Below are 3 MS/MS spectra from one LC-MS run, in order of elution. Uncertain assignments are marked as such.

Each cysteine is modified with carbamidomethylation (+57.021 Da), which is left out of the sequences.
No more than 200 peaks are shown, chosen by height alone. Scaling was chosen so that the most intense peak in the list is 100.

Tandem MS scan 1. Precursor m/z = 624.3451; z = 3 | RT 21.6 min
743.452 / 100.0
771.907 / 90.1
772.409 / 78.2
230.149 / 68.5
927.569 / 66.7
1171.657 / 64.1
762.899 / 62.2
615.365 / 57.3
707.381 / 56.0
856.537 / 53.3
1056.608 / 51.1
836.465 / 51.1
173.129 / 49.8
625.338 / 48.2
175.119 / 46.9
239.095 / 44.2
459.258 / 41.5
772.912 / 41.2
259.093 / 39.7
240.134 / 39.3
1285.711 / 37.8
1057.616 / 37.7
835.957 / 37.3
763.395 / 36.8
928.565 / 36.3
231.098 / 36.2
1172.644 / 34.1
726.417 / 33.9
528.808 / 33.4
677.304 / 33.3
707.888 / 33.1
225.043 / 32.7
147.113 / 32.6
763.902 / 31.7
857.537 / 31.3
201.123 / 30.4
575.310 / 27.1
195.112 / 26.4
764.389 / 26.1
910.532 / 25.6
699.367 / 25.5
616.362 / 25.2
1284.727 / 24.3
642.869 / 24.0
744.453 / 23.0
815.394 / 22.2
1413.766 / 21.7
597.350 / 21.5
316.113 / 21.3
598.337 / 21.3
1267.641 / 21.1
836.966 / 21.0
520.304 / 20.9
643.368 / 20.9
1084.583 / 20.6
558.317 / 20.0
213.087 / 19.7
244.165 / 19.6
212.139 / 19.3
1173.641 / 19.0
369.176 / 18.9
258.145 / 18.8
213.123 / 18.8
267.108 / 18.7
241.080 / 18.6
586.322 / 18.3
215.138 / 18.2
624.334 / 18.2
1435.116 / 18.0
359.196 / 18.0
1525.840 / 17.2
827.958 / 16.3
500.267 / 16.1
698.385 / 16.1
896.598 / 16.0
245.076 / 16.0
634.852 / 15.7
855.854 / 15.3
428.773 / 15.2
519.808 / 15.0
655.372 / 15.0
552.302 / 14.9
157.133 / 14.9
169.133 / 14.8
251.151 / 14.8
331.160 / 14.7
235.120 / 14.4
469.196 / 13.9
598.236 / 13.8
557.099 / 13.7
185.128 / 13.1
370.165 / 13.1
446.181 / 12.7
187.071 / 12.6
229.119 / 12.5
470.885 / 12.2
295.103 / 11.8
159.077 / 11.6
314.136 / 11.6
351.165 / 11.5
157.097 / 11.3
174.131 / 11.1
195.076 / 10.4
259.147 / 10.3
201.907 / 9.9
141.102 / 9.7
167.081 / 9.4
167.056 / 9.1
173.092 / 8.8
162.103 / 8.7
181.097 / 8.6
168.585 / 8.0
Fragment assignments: 743.452 y6, 771.907 y13++, 772.409 y13++ 13C, 230.149 TK internal, 927.569 y8, 1171.657 y10, 762.899 y13-H2O++, 615.365 y5, 707.381 y12++, 856.537 y7, 1056.608 y9, 836.465 y14++ 13C, 173.129 a2, 459.258 y4, 772.912 y13++ 13C2, 259.093 EE internal, 1057.616 y9 13C, 835.957 y14++, 763.395 y13-H2O++ 13C, 928.565 y8 13C, 231.098 EE-CO internal, 726.417 y6-NH3, 528.808 y9++, 707.888 y12++ 13C, 147.113 y1, 763.902 y13-H2O++ 13C2, 857.537 y7 13C, 201.123 b2, 910.532 y8-NH3, 616.362 y5 13C, 1284.727 y11, 642.869 y11++, 744.453 y6 13C, 1413.766 y12, 597.350 y5-H2O, 316.113 DEA internal, 598.337 y5-NH3, 836.966 y14++ 13C2, 520.304 y9-NH3++, 643.368 y11++ 13C, 212.139 TK-H2O internal, 258.145 y2-NH3, 241.080 EE-H2O internal, 586.322 y10++, 500.267 KEEL internal, 698.385 b12-NH3++, 245.076 DE internal, 428.773 y7++, 519.808 y9-H2O++, 157.133 AL-CO internal, 185.128 AL internal, 229.119 LD internal, 174.131 a2 13C, 173.092 y3-NH3++
Likeliest peptide: VTKEELDEALKRPSQK, near certain, 99%
Elemental formula: C80H139N23O28

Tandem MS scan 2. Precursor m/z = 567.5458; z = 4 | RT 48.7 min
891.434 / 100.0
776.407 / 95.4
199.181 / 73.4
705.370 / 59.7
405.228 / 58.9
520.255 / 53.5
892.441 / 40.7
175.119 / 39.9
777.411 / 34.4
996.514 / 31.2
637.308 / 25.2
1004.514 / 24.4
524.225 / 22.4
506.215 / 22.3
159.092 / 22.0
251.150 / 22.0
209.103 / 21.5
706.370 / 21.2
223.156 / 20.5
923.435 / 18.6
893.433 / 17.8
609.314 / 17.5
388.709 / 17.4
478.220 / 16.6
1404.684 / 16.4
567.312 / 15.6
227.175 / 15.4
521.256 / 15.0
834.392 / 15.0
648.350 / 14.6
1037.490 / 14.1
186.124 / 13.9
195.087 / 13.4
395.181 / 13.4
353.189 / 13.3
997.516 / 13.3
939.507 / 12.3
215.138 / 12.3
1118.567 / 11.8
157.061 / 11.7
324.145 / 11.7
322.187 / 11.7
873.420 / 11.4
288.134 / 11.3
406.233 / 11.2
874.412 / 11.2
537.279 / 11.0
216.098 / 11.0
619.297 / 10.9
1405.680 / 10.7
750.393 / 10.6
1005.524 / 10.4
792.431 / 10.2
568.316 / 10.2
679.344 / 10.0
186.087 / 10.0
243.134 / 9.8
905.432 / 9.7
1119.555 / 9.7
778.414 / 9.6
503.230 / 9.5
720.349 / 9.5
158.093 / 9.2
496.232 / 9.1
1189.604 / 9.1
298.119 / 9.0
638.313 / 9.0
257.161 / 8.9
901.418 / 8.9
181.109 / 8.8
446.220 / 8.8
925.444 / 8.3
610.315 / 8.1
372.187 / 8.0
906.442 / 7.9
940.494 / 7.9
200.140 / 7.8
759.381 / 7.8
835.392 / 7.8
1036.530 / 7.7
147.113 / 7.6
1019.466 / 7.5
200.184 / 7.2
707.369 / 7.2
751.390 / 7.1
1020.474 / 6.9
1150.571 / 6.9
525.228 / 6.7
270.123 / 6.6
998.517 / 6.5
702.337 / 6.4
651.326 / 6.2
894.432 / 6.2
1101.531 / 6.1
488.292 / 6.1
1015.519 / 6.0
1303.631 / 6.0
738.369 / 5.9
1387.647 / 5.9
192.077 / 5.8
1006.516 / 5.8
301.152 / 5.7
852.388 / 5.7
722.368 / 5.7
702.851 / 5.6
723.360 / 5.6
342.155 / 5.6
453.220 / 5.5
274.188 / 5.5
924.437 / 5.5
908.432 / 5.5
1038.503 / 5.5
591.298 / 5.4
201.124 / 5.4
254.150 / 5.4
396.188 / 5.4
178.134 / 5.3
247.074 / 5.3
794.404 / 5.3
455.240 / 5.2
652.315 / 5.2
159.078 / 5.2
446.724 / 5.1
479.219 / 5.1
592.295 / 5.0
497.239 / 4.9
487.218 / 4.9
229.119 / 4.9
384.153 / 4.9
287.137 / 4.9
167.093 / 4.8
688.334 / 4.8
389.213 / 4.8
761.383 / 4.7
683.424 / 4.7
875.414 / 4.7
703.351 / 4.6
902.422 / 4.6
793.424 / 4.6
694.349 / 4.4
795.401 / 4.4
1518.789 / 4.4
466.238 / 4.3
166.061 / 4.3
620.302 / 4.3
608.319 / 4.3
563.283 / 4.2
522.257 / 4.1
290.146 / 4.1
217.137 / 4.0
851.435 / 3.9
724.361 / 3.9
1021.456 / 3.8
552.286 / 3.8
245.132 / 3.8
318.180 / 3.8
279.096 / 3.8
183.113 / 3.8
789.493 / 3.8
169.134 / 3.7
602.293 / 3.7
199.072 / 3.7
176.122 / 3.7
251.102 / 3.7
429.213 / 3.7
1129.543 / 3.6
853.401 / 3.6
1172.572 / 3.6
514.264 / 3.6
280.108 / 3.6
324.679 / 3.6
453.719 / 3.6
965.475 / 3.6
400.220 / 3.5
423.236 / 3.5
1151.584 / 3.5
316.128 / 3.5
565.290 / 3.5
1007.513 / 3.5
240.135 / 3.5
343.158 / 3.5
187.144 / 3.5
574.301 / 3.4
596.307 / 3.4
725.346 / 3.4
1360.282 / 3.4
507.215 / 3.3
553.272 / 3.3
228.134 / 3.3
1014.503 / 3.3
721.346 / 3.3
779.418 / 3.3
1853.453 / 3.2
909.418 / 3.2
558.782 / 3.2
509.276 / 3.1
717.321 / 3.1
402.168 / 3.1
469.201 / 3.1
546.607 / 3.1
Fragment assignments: 891.434 y8, 776.407 y7, 199.181 a2, 705.370 y6, 405.228 y3, 520.255 y4, 892.441 y8 13C, 175.119 y1, 777.411 y7 13C, 1004.514 y9, 524.225 EWAH internal, 159.092 imm W, 251.150 HI internal, 209.103 AH internal, 706.370 y6 13C, 223.156 HI-CO internal, 388.709 y7++, 1404.684 y13, 227.175 b2, 521.256 y4 13C, 648.350 y5, 186.124 GK internal, 395.181 WAH internal, 353.189 y6++, 215.138 IT internal, 1118.567 y10, 322.187 AHI internal, 873.420 y8-H2O, 288.134 EW-CO internal, 406.233 y3 13C, 874.412 y8-NH3, 216.098 TN internal, 1405.680 y13 13C, 750.393 b6, 1005.524 y9 13C, 186.087 NA internal, 243.134 IE internal, 778.414 y7 13C2, 503.230 y4-NH3, 158.093 y1-NH3, 1189.604 y11, 298.119 EW-H2O internal, 257.161 y2-NH3, 181.109 AH-CO internal, 446.220 y8++, 372.187 DAGK internal, 200.140 NI-CO internal, 759.381 y14++, 200.184 a2 13C, 707.369 y6 13C2, 751.390 b6 13C, 525.228 EWAH internal 13C, 1101.531 y10-NH3, 1303.631 y12, 1387.647 y13-NH3, 301.152 GKD internal, 702.851 y13++, 274.188 y2, 201.124 ID-CO internal, 396.188 WAH internal 13C, 247.074 DM internal, 446.724 y8++ 13C, 229.119 ID internal, 287.137 TNA internal, 389.213 y7++ 13C, 875.414 y8-NH3 13C, 703.351 y13++ 13C, 466.238 HITN internal, 563.283 p-NH3++++, 522.257 y4 13C2, 552.286 y15+++, 176.122 y1 13C, 429.213 IEW internal, 1172.572 y11-NH3, 324.679 y5++, 400.220 ITNA internal, 423.236 b7-H2O++, 316.128 EW internal, 343.158 NID internal, 187.144 IT-CO internal, 228.134 NI internal, 779.418 y7 13C3
Likeliest peptide: IIEWAHITNANIDAGKDMVR, near certain, 99%
Elemental formula: C99H159N29O30S

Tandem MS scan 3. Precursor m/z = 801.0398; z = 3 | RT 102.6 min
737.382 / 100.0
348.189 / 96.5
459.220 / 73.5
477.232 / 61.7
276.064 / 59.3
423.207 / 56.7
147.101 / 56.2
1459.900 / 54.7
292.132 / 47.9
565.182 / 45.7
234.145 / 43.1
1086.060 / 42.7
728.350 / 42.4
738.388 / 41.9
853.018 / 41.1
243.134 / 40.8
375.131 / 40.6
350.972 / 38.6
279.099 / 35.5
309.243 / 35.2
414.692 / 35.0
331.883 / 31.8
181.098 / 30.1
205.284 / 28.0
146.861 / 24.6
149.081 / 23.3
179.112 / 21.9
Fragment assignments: 737.382 y6, 348.189 b3, 459.220 b4-NH3, 477.232 y4, 234.145 y2, 738.388 y6 13C, 375.131 CDV internal
Likeliest peptide: LAYQFFYDELCDVFIENSK, toss-up, 60%; alternatively none of these, toss-up, 40%

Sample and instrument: The specimen is from Madurella mycetomatis. Recorded for this sample: strain: MM55; material: mycelia; treatment: iron limitation; time: 7 days; medium: iron-deplete yeast nitrogen base with glucose and glutamine, pH 6.5; extract: SDS lysate, FASP tryptic digest. Proteins were subjected to digestion with trypsin. Which instrument and fragmentation? Q Exactive and HCD.